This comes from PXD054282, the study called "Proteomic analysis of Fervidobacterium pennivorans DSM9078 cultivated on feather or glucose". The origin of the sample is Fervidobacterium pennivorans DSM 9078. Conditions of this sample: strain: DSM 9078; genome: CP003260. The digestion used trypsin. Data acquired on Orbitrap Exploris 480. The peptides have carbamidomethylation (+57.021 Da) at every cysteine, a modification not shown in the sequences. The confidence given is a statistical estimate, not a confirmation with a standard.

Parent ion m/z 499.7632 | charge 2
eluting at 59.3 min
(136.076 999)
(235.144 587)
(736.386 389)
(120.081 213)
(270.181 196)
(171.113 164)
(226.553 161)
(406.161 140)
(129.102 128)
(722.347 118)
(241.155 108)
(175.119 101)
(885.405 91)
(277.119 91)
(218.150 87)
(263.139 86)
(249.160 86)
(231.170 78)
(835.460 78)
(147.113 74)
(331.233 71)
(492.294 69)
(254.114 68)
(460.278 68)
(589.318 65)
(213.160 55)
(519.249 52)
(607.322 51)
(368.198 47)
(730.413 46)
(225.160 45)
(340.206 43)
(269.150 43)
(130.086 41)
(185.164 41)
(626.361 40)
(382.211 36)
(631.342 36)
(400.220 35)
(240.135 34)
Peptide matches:
1. YVFEELAK | almost certain
Mods: none
Elemental formula: C48H71N9O14
Precursor error: -0.2 ppm
Bonds covered: 7 of 7
Protein match: Carbohydrate ABC transporter substrate-binding protein, CUT1 family (Ferpe_1601, H9UDR7)
Residues: 88-95
Species: Fervidobacterium pennivorans
Peak assignments:
y1+ 147.113
y2+ 218.150
y3+ 331.233
y4+ 460.278
y5+ 589.318
y6+ 736.386
y7+ 835.460
b2+ 263.139
y1-H2O+ 129.102
y1-NH3+ 130.086
a2+ 235.144
a3+ 382.211
internal-FE 277.119
internal-FEE 406.161
imm F 120.081
imm Y 136.076